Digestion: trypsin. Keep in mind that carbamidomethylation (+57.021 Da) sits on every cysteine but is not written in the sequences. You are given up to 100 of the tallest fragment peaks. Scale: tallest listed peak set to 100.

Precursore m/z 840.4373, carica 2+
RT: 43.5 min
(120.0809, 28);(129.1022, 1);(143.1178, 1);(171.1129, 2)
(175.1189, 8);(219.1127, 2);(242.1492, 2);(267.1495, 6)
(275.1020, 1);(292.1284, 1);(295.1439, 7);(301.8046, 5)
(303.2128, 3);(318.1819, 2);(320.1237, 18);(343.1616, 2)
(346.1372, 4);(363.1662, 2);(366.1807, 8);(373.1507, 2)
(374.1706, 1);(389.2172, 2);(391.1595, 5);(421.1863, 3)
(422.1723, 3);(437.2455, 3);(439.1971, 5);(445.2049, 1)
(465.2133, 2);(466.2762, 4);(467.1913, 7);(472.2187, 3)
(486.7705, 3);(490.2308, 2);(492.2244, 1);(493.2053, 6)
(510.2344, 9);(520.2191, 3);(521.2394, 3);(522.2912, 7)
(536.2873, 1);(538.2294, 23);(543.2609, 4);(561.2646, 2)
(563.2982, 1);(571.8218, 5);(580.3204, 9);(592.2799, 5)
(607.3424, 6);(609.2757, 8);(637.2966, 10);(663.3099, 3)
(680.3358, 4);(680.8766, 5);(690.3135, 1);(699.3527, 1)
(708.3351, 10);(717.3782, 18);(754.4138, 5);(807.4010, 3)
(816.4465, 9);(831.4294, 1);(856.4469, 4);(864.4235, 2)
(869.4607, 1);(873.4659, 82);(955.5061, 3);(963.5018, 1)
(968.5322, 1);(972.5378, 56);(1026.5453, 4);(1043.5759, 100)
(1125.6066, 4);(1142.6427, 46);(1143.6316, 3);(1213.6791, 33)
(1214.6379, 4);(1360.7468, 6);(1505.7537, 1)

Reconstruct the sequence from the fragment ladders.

The precursor at m/z 840.4373 with charge 2+ has a neutral mass of 1678.860 Da.

y series from the C-terminal end, starting value H2O + H+ (19.018):
y1 175.1189: +156.1011 = R
y2 303.2128: +128.0939 = K
y3 466.2762: +163.0634 = Y
y4 580.3204: +114.0442 = N
y5 717.3782: +137.0578 = H
y6 816.4465: +99.0683 = V
y7 873.4659: +57.0194 = G
y8 972.5378: +99.0719 = V
y9 1043.5759: +71.0381 = A
y10 1142.6427: +99.0668 = V
y11 1213.6791: +71.0364 = A
y12 1360.7468: +147.0677 = F
The last y ion falls 319.12 short of MH+, which corresponds to a gap (residues unknown)

With a proton (1.007) as the starting point, the b ladder from the N-terminus reads:
b 320.1237: +319.1164 = a gap (residues unknown)
b 467.1913: +147.0676 = F
b 538.2294: +71.0381 = A
b 637.2966: +99.0672 = V
b 708.3351: +71.0385 = A
b 807.4010: +99.0659 = V
b 864.4235: +57.0225 = G
b 1505.7537: +641.3302 = a gap (residues unknown)
From the last b ion to the whole peptide (MH+, less water): 156.10 = R

Sequence with mass gaps: [319.1164]FAVAVGVHNYKR.

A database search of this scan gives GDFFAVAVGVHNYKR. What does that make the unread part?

- GDF: calculated 319.117, observed 319.1164
The whole peptide comes to 1678.858 Da, against 1678.860 measured.

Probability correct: 99%
Peak assignments: imm. F = 120.0809, AV-CO internal = 143.1178, AV internal = 171.1129, y1 = 175.1189, FA internal = 219.1127, AVA internal = 242.1492, FF-CO internal = 267.1495, a3 = 292.1284, FF internal = 295.1439, y2 = 303.2128, FAV internal = 318.1819, b3 = 320.1237, FFA internal = 366.1807, FAVA internal = 389.2172, a4 = 439.1971, y3 = 466.2762, b4 = 467.1913, y8(2+) = 486.7705, a5 = 510.2344, b5-H2O = 520.2191, y9(2+) = 522.2912, b5 = 538.2294, y4-NH3 = 563.2982, y10(2+) = 571.8218, y4 = 580.3204, y11(2+) = 607.3424, b6 = 637.2966, a7 = 680.3358, y12(2+) = 680.8766, b7 = 708.3351, y5 = 717.3782, y13(2+) = 754.4138, b8 = 807.4010, y6 = 816.4465, prec-H2O(2+) = 831.4294, y7-NH3 = 856.4469, b9 = 864.4235, y7 = 873.4659, y8-NH3 = 955.5061, y8 = 972.5378, y9-NH3 = 1026.5453, y9 = 1043.5759, y10-NH3 = 1125.6066, y10 = 1142.6427, y11 = 1213.6791, y12 = 1360.7468, b14 = 1505.7537